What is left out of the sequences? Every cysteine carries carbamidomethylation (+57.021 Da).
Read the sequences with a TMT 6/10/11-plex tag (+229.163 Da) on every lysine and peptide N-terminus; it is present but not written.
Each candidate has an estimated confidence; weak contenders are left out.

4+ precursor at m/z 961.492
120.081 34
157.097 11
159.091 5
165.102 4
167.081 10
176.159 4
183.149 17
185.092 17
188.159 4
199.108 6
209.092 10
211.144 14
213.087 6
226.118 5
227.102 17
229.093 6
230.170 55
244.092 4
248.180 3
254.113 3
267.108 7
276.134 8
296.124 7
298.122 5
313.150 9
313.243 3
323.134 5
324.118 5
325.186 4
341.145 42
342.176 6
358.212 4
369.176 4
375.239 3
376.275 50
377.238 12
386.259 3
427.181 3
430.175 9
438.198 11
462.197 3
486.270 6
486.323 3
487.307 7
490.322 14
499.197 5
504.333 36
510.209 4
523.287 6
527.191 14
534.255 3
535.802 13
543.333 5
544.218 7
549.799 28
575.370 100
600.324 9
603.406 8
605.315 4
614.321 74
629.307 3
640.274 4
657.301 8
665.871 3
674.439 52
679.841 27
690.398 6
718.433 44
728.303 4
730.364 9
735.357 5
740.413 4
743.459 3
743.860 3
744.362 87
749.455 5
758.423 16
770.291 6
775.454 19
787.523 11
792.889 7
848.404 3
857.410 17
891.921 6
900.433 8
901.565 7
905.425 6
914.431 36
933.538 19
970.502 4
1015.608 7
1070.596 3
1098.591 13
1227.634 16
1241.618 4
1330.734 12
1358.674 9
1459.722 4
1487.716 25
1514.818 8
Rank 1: FILDGWHEMEPENP(+15.99)LFQPSPSMNNLVAQK (confidence 0.45); or FILDGWHEMEPENPLFQPSPSM(+15.99)NNLVAQK (confidence 0.45)
Same sequence; the site is what is uncertain.
Species: Mus musculus
Measured neutral mass: 3841.939 Da
Peak labels (top candidate): y1 (376.275) | y2 (504.333) | y3 (575.370) | y4 (674.439) | y5 (787.523) | y6 (901.565) | y7 (1015.608) | y10 (1330.734) | y10^2 (665.871) | y12 (1514.818) | b1 (377.238) | b2 (490.322) | b3 (603.406) | b4 (718.433) | b5 (775.454) | b7 (1098.591) | b7^2 (549.799) | b8 (1227.634) | b8^2 (614.321) | b9 (1358.674) | b9^2 (679.841) | b10 (1487.716) | b10^2 (744.362) | b11^2 (792.889) | b12^2 (857.410) | b13^2 (914.431) | y2-H2O (486.323) | y2-NH3 (487.307) | b8-H2O^2 (605.315) | b10-H2O^2 (735.357) | b12-H2O^2 (848.404) | b13-H2O^2 (905.425) | a7 (1070.596) | a10 (1459.722) | internal PS-CO (157.097) | internal PS-H2O (167.081) | internal PS (185.092) | internal EP-CO (199.108) | internal EP-H2O (209.092) | internal QP (226.118) | internal EP (227.102) | internal NN (229.093) | internal EN (244.092) | internal HE (267.108) | internal FQ (276.134) | internal QPS (313.150) | internal PEN-H2O (323.134) | internal PEN (341.145) | internal NNL (342.176) | internal PSPS (369.176) | internal PSMN (430.175) | internal LFQP (486.270) | internal GWHE (510.209) | internal HEME (527.191) | internal PSMNN (544.218) | internal PSMNNL (657.301) | immonium F (120.081) | immonium W (159.091) | whole tag (230.170)

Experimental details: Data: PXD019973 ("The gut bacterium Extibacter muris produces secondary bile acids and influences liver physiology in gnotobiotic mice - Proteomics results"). The sample originates from Mus musculus. Sample conditions: material: liver. The peptides come from proteins digested with trypsin. The instrument in this experiment was Q Exactive HF.